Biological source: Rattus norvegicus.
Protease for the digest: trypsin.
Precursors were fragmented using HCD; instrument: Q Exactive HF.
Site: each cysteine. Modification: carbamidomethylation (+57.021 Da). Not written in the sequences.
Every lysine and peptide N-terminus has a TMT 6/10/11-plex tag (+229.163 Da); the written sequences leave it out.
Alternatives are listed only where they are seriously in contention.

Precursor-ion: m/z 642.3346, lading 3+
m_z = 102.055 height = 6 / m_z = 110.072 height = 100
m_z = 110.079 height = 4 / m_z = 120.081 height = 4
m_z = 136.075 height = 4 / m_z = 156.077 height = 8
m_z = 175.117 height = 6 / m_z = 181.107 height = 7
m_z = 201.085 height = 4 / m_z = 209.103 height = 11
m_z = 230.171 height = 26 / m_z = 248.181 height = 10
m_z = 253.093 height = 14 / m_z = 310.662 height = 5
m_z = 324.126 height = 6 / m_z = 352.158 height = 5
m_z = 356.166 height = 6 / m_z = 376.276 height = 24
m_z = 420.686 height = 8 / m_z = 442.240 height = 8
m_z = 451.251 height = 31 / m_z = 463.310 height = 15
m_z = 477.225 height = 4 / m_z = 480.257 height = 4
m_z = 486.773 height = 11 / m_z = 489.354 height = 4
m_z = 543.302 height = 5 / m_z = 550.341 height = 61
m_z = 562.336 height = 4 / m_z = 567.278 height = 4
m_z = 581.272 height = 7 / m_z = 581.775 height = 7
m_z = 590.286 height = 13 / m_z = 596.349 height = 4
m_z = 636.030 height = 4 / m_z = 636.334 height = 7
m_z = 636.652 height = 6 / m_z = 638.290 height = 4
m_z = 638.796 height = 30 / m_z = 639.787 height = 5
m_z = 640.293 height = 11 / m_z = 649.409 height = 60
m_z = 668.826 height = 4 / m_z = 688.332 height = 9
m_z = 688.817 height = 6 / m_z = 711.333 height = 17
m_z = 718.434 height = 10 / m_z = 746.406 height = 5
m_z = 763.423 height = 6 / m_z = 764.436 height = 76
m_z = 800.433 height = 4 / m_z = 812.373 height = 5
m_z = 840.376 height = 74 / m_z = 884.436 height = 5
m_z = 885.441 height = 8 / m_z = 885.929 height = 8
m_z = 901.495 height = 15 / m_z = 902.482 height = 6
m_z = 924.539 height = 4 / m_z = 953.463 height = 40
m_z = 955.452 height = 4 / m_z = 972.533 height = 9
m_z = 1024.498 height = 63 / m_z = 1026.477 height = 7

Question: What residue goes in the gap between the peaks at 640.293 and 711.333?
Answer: Subtraction gives 71.040, which matches the residue mass of alanine (A) (71.037).

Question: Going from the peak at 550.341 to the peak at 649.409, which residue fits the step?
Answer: A residue mass of 99.068, that of valine (V), matches the observed gap of 99.068.

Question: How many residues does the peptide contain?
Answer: Peptide length = 13 residues.

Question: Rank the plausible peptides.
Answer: SYCAEIAHN[Deamidated]VSSK (high)

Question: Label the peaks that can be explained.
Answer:
immonium H	110.072
y5	764.436
b5	840.376
b7	1024.498
y3	550.341
y4	649.409
b6	953.463
y6^2+	451.251
b9^2+	638.796
whole tag	230.171
y1	376.276
b4	711.333
y2	463.310
y6	901.495
int(HN[Deamidated])	253.093
y7^2+	486.773
int(AH)	209.103
b3	640.293
y7	972.533
b10^2+	688.332
int(AH-CO)	181.107
prec-H2O^3+	636.334
immonium E	102.055
prec-NH3^3+	636.652
immonium Y	136.075
int(AE)	201.085

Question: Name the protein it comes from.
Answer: Large ribosomal subunit protein eL32 (Rpl32, P62912), residues 94 to 106; it is shared, with other genes numbering 5.

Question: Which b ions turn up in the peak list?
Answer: b3, b4, b5, b6, b7, b9 and b10.